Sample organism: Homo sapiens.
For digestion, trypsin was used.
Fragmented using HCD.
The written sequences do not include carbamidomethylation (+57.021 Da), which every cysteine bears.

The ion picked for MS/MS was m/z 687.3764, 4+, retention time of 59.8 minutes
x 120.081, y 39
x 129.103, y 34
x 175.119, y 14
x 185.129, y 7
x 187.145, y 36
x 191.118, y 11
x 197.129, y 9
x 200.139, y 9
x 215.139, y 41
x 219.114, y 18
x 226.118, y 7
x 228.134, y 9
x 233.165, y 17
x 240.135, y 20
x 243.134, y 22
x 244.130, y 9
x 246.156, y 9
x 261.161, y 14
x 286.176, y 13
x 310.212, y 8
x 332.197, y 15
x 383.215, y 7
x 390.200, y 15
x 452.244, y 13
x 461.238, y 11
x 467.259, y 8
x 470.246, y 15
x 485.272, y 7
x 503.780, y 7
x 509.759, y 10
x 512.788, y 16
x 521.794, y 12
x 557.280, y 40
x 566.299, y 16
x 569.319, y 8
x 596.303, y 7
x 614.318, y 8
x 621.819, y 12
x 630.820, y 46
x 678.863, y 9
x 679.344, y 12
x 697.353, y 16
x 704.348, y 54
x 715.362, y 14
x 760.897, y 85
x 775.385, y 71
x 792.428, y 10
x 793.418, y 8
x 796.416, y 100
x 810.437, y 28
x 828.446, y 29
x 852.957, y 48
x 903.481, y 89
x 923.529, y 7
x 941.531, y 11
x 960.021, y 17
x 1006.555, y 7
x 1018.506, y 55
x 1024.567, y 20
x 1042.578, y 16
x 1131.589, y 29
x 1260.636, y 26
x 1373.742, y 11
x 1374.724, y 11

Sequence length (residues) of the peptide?
24 amino acid residues.

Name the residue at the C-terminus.
It is arginine (R).

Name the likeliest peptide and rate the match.
- EKNLETLLTLAFLEIDKAFSSHAR: 0.99

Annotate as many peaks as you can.
120.081 Imm-F
175.119 y(1)
185.129 LA internal
187.145 TL-CO internal
191.118 AF-CO internal
197.129 TL-H2O internal
200.139 KA internal
215.139 TL internal
219.114 AF internal
228.134 NL internal
233.165 FL-CO internal
240.135 b(2)-H2O
243.134 LE internal
244.130 DK internal
246.156 y(2)
261.161 FL internal
286.176 TLA internal
332.197 LAF internal
383.215 y(3)
390.200 FLE internal
452.244 y(8)^2
461.238 AFLE internal
467.259 b(4)-H2O
470.246 y(4)
485.272 b(4)
509.759 y(9)^2
512.788 b(9)-H2O^2
521.794 b(9)^2
557.280 y(5)
566.299 y(10)^2
596.303 b(5)-H2O
614.318 b(5)
621.819 y(11)-H2O^2
630.820 y(11)^2
697.353 b(6)-H2O
704.348 y(6)
715.362 b(6)
760.897 y(13)^2
775.385 y(7)
796.416 y(14)^2
810.437 b(7)-H2O
828.446 b(7)
852.957 y(15)^2
903.481 y(8)
941.531 b(8)
960.021 y(17)^2
1018.506 y(9)
1024.567 b(9)-H2O
1042.578 b(9)
1131.589 y(10)
1260.636 y(11)
1373.742 prec^2

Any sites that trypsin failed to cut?
2 in total, after K2 and K17.

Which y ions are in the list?
y1, y2, y3, y4, y5, y6, y7, y8, y9, y10, y11, y13, y14, y15 and y17.